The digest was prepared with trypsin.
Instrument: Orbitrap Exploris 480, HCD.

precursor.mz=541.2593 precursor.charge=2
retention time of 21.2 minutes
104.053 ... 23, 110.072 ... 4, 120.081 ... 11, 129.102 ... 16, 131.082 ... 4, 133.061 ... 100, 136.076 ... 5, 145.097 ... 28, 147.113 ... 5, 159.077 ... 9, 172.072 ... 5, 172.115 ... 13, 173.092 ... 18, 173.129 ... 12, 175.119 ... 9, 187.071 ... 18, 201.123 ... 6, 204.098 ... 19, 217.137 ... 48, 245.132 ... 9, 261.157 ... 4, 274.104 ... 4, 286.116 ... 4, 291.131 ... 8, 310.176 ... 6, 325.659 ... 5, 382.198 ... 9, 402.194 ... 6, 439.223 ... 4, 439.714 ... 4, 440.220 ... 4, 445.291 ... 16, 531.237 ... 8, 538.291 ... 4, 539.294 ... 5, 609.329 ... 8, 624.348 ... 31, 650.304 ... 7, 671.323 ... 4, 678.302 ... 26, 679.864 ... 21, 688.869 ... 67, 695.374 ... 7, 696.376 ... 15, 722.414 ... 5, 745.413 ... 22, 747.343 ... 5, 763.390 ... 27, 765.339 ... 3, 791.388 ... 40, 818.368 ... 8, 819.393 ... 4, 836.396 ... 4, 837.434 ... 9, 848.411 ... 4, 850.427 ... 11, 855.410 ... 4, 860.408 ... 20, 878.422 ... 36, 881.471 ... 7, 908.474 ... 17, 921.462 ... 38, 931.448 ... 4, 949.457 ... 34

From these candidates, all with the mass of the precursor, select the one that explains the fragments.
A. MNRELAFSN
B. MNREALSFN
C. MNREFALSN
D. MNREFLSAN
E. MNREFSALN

D, MNREFLSAN. Totals of matched b and y ions: 4 for A, 4 for B, 5 for C, 10 for D and 6 for E.

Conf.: 99%
Marked peaks:
m/z 133.061: y1
m/z 204.098: y2
m/z 291.131: y3
m/z 402.194: b3
m/z 531.237: b4
m/z 678.302: b5
m/z 791.388: b6
m/z 878.422: b7
m/z 439.714: b7++
m/z 949.457: b8
m/z 187.071: y2-NH3
m/z 274.104: y3-NH3
m/z 819.393: y7-NH3
m/z 860.408: b7-H2O
m/z 931.448: b8-H2O
m/z 763.390: a6
m/z 850.427: a7
m/z 921.462: a8
m/z 104.053: Imm-M
m/z 120.081: Imm-F
m/z 440.220: b7++ M+1